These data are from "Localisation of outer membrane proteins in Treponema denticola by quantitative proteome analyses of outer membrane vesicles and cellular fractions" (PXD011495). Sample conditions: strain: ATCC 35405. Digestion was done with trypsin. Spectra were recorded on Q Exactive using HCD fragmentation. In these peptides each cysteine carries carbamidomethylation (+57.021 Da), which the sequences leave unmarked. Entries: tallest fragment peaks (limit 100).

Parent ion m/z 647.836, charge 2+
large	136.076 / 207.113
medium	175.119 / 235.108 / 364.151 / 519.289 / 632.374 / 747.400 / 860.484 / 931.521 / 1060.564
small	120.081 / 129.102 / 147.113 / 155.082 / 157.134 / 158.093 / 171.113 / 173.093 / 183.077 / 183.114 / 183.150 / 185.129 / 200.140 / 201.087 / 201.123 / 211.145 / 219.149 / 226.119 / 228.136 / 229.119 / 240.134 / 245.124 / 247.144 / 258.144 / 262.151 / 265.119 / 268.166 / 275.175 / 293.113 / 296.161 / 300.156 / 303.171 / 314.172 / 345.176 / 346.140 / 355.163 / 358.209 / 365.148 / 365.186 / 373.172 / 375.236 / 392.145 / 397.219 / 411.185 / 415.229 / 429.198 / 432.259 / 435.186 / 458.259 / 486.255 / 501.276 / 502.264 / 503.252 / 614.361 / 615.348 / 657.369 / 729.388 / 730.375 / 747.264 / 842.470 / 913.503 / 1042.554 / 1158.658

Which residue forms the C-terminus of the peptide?
It is arginine (R).

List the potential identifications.
* AYEALDLSGLSR - firm, 99%

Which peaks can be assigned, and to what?
m/z 207.113: a(2)
m/z 136.076: imm(Y)
m/z 632.374: y(6)
m/z 235.108: b(2)
m/z 747.400: y(7)
m/z 931.521: y(9)
m/z 860.484: y(8)
m/z 1060.564: y(10)
m/z 519.289: y(5)
m/z 364.151: b(3)
m/z 175.119: y(1)
m/z 432.259: y(4)
m/z 293.113: internal-YE
m/z 201.087: internal-EA
m/z 245.124: y(2)-NH3
m/z 1042.554: y(10)-H2O
m/z 173.093: internal-EA-CO
m/z 265.119: internal-YE-CO
m/z 262.151: y(2)
m/z 201.123: internal-LS
m/z 229.119: internal-LD
m/z 300.156: internal-ALD
m/z 158.093: y(1)-NH3
m/z 435.186: b(4)
m/z 258.144: internal-LSG
m/z 296.161: internal-EAL-H2O
m/z 729.388: y(7)-H2O
m/z 183.077: internal-EA-H2O
m/z 614.361: y(6)-H2O
m/z 373.172: internal-DLSG
m/z 185.129: internal-AL
m/z 157.134: internal-AL-CO
m/z 429.198: internal-EALD
m/z 502.264: y(5)-NH3
m/z 415.229: y(4)-NH3
m/z 375.236: y(3)
m/z 730.375: y(7)-NH3
m/z 183.114: internal-LS-H2O
m/z 346.140: b(3)-H2O
m/z 358.209: y(3)-NH3
m/z 842.470: y(8)-H2O
m/z 171.113: internal-GL
m/z 615.348: y(6)-NH3
m/z 240.134: internal-LSG-H2O
m/z 314.172: internal-EAL
m/z 913.503: y(9)-H2O
m/z 501.276: y(5)-H2O
m/z 345.176: internal-SGLS

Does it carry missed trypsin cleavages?
None were missed.